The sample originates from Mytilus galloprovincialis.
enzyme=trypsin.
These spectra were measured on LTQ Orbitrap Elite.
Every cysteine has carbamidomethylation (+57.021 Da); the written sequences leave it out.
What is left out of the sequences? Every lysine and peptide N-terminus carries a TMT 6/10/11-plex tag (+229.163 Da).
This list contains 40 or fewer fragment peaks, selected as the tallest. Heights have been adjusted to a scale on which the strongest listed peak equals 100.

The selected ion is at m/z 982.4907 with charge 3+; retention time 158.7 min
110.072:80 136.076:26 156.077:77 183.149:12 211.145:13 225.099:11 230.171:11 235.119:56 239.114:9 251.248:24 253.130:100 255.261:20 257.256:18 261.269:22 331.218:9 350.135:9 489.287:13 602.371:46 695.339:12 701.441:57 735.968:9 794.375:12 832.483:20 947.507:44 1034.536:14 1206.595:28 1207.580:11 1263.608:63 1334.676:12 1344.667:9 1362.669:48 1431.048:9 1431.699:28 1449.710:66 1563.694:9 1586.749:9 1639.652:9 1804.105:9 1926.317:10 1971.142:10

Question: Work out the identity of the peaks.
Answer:
y1+	156.08
y2+	253.13
b1+	331.22
b3+	489.29
b4+	602.37
b5+	701.44
b6+	832.48
b7+	947.51
b8+	1034.54
b10+	1206.60
b11+	1263.61
b12+	1362.67
b13+	1449.71
y2-H2O+	235.12
b12-H2O+	1344.67
b13-H2O+	1431.70
a12+	1334.68
internal PI-CO	183.15
internal PI	211.15
internal SH	225.10
internal HT	239.11
internal YEG	350.14
imm. H	110.07
imm. Y	136.08
intact tag	230.17

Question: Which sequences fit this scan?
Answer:
1. TTGIVMDSGDGVSHTVPIYEGYALPH	0.99